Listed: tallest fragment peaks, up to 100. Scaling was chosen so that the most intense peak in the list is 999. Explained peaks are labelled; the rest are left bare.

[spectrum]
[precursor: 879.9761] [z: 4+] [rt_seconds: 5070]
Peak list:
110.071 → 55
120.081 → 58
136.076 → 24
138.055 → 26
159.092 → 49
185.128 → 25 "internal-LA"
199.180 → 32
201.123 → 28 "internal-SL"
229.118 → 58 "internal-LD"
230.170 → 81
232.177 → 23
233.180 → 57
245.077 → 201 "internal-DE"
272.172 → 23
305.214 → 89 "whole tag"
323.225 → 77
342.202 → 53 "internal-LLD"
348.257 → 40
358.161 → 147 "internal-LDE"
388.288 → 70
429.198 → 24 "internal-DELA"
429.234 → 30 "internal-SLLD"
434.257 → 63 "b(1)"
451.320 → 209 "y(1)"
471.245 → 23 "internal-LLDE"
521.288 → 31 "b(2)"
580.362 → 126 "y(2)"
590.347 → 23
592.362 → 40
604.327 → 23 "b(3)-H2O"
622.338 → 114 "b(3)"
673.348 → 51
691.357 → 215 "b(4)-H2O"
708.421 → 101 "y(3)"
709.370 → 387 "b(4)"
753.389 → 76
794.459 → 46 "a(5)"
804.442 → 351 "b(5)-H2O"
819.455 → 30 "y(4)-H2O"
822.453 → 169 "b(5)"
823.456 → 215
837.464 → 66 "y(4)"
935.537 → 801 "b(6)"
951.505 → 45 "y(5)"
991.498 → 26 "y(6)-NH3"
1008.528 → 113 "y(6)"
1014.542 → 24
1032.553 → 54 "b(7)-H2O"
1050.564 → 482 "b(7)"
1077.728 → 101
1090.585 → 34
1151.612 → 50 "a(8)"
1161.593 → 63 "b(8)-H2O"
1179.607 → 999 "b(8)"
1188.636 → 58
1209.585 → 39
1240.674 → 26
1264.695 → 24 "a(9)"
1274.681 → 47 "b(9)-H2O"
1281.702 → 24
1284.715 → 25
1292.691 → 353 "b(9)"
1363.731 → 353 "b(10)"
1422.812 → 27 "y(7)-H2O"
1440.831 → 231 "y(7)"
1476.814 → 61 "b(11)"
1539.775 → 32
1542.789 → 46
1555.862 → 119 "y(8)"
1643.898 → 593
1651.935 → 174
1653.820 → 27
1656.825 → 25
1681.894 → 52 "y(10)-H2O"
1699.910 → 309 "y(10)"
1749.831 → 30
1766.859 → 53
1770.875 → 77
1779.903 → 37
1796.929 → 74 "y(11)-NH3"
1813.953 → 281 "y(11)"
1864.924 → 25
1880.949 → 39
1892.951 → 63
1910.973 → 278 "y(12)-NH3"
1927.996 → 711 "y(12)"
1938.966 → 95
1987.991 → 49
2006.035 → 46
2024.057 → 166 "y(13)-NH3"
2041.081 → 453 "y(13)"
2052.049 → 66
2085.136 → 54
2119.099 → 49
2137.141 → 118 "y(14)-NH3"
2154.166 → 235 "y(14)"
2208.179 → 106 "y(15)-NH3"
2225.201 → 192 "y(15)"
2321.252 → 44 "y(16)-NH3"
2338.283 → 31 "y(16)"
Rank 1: (+304.21)-ESTSLLDELALINNGSDK(+304.21)GNEQEK(+304.21) 0.99
Calculated monoisotopic mass: 3515.8777 Da
Precursor error: -0.7 ppm
Bonds covered: 22 of 23
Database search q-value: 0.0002
From protein: SEC14 domain and spectrin repeat-containing protein 1 (Sestd1, B5DFL9)
Species: Rattus norvegicus
Observed mass: 3515.875 Da

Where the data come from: Source species: Rattus norvegicus. Conditions of this sample: material: hippocampus; time: aged (70 weeks old at start); tmt mix: ethanol gavage and water gavage rats; fraction: 23. Proteolysis: trypsin. Instrument for these spectra: Q Exactive HF.